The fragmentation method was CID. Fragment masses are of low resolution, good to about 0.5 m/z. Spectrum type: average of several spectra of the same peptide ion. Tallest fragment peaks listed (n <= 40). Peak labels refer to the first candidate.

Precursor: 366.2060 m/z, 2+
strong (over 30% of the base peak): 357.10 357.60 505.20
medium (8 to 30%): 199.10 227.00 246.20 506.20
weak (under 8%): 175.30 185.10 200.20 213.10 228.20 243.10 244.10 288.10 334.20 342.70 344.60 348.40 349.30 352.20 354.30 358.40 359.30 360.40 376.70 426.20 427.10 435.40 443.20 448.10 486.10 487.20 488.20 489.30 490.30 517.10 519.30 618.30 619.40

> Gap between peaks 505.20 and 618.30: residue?
A residue mass of 113.08, that of leucine or isoleucine (L/I), matches the observed gap of 113.10.

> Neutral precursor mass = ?
It is 730.397 Da, since (m/z − 1.00728) × 2 gives that value.

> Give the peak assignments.
246.20: y2 +AR, 448.10: y4 +SD, 505.20: y5 +G, 618.30: y6 +L, 227.00: b2 +LL, 486.10: b5 +GSD, 488.20: y5-NH3, 199.10: a2, 357.60: p-H2O^2, 506.20: y5 13C, 619.40: y6 13C

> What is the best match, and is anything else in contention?
LLGSDAR
Assignment confidence: probable, 95%

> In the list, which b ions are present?
b2 and b5.

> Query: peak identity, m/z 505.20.
The m/z 505.20 peak is y5, meaning the last 5 residues (GSDAR), charge 1+.

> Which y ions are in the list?
y2, y4, y5 and y6.